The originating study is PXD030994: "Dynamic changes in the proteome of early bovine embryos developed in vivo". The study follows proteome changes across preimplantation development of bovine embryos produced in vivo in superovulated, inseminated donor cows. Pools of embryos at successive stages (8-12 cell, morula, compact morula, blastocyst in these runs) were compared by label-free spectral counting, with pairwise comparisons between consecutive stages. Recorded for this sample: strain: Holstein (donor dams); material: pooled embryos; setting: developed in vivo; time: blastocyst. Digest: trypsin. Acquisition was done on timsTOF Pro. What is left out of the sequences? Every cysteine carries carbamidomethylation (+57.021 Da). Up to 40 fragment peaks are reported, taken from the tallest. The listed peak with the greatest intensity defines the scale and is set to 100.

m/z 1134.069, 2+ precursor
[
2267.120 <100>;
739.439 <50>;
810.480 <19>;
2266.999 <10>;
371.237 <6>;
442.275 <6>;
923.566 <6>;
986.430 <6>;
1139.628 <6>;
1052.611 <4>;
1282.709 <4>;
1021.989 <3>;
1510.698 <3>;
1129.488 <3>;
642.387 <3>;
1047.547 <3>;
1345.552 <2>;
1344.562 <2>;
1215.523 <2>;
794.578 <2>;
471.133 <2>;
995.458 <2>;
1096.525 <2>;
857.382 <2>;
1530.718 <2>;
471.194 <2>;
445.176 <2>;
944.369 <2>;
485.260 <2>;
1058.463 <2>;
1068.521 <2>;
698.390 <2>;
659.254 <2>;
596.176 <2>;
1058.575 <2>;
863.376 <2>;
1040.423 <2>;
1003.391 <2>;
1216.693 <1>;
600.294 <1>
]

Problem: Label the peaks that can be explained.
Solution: {"371.237": "y3", "442.275": "y4", "485.260": "b4", "642.387": "y6", "739.439": "y7", "810.480": "y8", "857.382": "b7", "923.566": "y9", "986.430": "b8", "1040.423": "b9-NH3", "1052.611": "y10", "1068.521": "y20-H2O²⁺", "1139.628": "y11", "1215.523": "b11", "1344.562": "b12", "1510.698": "b14-H2O", "2267.120": "precursor"}

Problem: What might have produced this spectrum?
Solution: LLEENEEEAASELAPSLAPVR (prob. 0.99)

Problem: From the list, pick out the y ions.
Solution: y3, y4, y6, y7, y8, y9, y10 and y11.

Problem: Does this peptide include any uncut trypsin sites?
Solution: Missed sites: 0.